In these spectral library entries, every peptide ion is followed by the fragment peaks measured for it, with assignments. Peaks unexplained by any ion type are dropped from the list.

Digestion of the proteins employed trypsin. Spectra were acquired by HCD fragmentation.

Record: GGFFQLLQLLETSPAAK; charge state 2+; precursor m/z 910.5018
147.112 41 y1
169.096 39 int(PA)
199.180 23 int(LL-CO)
214.155 31 int(QL-CO)
218.150 143 y2
227.175 30 int(LL)
240.134 100 int(PAA)
242.149 141 int(QL)
243.134 60 int(LE)
256.129 41 int(SPA)
262.118 451 b3
267.149 78 int(FF-CO)
276.135 376 int(FQ)
289.186 36 y3
295.143 30 int(FF)
327.166 36 int(SPAA)
355.234 181 int(QLL)
368.229 32 y4-H2O
381.193 223 a4
386.240 999 y4
389.219 118 int(FQL)
409.186 210 b4
423.203 37 int(FFQ)
455.262 61 y5-H2O
468.319 26 int(LLQL)
473.271 443 y5
509.254 83 a5
520.223 84 b5-NH3
537.244 126 b5
574.319 450 y6
622.335 105 a6
632.313 56 b6-H2O
633.308 75 b6-NH3
650.327 237 b6
685.351 68 y7-H2O
703.361 459 y7
745.408 37 b7-H2O
763.417 108 b7
816.445 649 y8
891.477 94 b8
929.526 550 y9
1004.551 81 b9
1039.575 93 y10-H2O
1040.565 361 y10-NH3
1057.587 561 y10
1152.653 70 y11-H2O
1170.672 802 y11
1265.740 28 y12-H2O
1283.762 374 y12
Assignment confidence: 99%

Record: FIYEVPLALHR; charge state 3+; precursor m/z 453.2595
175.119 181 y1
183.149 190 int(PL-CO)
211.144 36 int(PL)
233.165 610 a2
261.160 73 b2
265.119 330 int(YE-CO)
293.113 617 int(YE)
312.178 51 y2
353.721 241 y6++
403.261 36 y7++
425.262 125 y3
496.298 330 y4
609.384 174 y5
706.436 999 y6
805.506 115 y7
934.551 71 y8
Assignment confidence: 99%